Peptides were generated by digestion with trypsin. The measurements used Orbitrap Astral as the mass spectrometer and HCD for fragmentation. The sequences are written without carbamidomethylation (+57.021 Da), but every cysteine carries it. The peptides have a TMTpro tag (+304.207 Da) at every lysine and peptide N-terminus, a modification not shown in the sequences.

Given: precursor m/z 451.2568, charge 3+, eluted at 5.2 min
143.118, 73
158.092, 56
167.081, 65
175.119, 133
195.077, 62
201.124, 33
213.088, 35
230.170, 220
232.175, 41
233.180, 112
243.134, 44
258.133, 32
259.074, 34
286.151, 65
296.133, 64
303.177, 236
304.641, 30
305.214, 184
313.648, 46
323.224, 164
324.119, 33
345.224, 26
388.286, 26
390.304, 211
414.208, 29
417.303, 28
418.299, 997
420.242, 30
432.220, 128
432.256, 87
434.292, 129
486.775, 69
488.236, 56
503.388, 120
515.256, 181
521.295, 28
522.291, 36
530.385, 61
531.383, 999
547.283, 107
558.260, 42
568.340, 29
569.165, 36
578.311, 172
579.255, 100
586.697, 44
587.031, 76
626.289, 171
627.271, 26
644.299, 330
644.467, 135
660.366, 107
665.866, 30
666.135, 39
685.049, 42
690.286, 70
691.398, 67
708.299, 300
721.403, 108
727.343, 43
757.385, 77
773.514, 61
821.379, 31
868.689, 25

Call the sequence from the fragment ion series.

The precursor has m/z 451.2568 and charge 3+, which gives a neutral mass of 1350.749 Da.

y series (read from the C-terminus; start 19.018, water plus a proton):
y1 175.119: +156.101 = R
y2 303.177: +128.058 = Q
y3 432.220: +129.043 = E
y4 579.255: +147.035 = M(+15.99)
y5 708.299: +129.044 = E
y6 821.379: +113.080 = L/I
From the last y ion up to MH+: 530.38 = a gap consistent with L/I + L/I, after taking off the terminal +304.21

b ladder, starting at 1.007 for a proton, read from the N-terminus:
b1 418.299: +417.292 = L/I with the terminal +304.21
b2 531.383: +113.084 = L/I
b3 644.467: +113.084 = L/I
b4 773.514: +129.047 = E

Peptide match LLIEM[Oxidation]EQR; calc. mass 1350.750 Da. The ladders do not distinguish L from I.

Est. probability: 0.99
Assignments: 158.092 [y1-NH3]; 175.119 [y1]; 243.134 [int IE]; 286.151 [y2-NH3]; 303.177 [y2]; 305.214 [whole tag]; 390.304 [a1]; 414.208 [y3-H2O]; 418.299 [b1]; 432.220 [y3]; 503.388 [a2]; 515.256 [y4-CH4SO]; 531.383 [b2]; 579.255 [y4]; 644.299 [y5-CH4SO]; 644.467 [b3]; 690.286 [y5-H2O]; 708.299 [y5]; 757.385 [y6-CH4SO]; 773.514 [b4]; 821.379 [y6]